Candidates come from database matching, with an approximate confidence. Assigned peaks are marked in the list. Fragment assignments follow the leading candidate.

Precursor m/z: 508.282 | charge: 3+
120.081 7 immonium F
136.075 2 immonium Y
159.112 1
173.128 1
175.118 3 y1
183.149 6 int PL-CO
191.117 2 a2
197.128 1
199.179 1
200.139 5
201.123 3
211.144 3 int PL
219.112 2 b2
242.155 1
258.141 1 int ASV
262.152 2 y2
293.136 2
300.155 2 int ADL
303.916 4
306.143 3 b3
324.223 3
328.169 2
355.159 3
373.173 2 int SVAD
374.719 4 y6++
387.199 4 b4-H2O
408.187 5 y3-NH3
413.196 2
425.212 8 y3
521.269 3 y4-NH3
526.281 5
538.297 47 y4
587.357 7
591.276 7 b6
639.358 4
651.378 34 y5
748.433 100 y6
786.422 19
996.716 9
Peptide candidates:
1. FASVADLAPLLYSR [99%]
Molecular formula: C71H111N17O20; Theoretical neutral mass: 1521.8191 Da; Explained intensity: 77%; Backbone bonds with an ion: 9 of 13; Observed mass: 1521.824 Da

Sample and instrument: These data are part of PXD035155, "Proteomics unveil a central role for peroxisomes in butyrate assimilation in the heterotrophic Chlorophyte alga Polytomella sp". Derived from Polytomella sp. SAG 198.80. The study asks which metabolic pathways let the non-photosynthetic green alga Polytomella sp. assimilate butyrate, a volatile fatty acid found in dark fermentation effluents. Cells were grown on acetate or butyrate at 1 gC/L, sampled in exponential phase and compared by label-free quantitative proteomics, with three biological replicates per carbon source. The peptides come from proteins digested with trypsin. The instrument used was Q Exactive HF.